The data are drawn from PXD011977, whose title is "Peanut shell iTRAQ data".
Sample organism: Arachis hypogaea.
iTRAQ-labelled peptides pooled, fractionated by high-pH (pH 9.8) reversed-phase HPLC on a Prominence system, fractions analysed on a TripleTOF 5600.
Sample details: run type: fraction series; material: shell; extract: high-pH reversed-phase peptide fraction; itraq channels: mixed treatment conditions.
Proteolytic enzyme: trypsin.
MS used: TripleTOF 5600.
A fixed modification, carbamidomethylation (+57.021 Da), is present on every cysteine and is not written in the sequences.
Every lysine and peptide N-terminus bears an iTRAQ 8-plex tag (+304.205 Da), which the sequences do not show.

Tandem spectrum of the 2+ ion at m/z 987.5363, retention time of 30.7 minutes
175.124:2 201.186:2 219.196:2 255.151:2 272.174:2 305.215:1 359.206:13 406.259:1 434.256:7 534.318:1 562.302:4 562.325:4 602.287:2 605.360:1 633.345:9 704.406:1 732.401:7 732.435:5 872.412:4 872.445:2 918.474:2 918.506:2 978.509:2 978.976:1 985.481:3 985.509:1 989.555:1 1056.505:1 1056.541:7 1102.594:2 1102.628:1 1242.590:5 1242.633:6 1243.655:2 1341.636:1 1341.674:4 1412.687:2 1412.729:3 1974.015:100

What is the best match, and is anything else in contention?
EQAVWALGNVAGDSPR
Confidence: secure, 99%
Close rivals: none close

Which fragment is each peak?
359.206 -> y3 | 633.345 -> b3 | 434.256 -> b1 | 1056.541 -> y11 | 1242.633 -> y12 | 872.412 -> y9 | 1341.674 -> y13 | 1412.729 -> y14 | 978.509 -> precursor-H2O²⁺ | 602.287 -> y6 | 918.506 -> b5 | 272.174 -> y2 | 985.509 -> y10 | 605.360 -> a3 | 534.318 -> a2 | 1102.628 -> b7 | 989.555 -> b6 | 305.215 -> intact tag | 406.259 -> a1

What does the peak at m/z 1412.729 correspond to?
Identity of m/z 1412.729: y14 - the last 14 residues (AVWALGNVAGDSPR), charge 1+.

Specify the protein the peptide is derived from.
IBB domain-containing protein (Ahy_A09g044801, A0A445BKU3), residues 178 to 193 (shared; other genes: 7).

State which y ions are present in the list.
y2, y3, y6, y9, y10, y11, y12, y13 and y14.

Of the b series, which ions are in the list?
b1, b3, b5, b6 and b7.